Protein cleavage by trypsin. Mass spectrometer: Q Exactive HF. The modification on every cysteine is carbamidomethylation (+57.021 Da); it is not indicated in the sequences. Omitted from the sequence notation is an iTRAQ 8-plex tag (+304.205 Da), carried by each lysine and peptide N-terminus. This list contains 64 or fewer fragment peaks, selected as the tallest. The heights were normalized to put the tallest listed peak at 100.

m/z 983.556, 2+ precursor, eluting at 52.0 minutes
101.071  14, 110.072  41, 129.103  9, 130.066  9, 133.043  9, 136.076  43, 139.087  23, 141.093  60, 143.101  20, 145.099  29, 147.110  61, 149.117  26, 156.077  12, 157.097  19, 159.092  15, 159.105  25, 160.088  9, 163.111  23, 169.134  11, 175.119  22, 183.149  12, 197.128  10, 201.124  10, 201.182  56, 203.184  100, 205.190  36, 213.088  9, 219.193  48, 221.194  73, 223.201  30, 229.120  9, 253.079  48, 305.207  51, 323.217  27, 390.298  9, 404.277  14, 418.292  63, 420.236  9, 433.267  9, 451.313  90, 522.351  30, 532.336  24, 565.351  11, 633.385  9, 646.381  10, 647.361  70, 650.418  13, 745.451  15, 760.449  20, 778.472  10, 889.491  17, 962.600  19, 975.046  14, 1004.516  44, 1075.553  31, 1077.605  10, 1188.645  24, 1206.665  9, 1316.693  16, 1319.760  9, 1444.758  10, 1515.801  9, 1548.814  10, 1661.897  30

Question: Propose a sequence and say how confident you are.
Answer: LNDLEDALQQAK (0.99)

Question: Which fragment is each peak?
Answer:
- 451.313: y1
- 647.361: b3
- 418.292: b1
- 1004.516: b6
- 1075.553: b7
- 522.351: y2
- 532.336: b2
- 1188.645: b8
- 760.449: b4
- 962.600: y6
- 889.491: b5
- 1316.693: b9
- 101.071: immonium Q
- 975.046: precursor-NH3++
- 650.418: y3
- 1548.814: y11
- 778.472: y4
- 1444.758: b10
- 1077.605: y7
- 1319.760: y9
- 1206.665: y8
- 390.298: a1
- 1515.801: b11
- 633.385: y3-NH3

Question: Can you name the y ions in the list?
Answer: y1, y2, y3, y4, y6, y7, y8, y9 and y11.

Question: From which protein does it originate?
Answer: Keratin, type II cytoskeletal 1 (KRT1, P04264, Homo sapiens), residues 444 to 455.

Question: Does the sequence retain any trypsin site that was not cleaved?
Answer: Missed cleavages: none.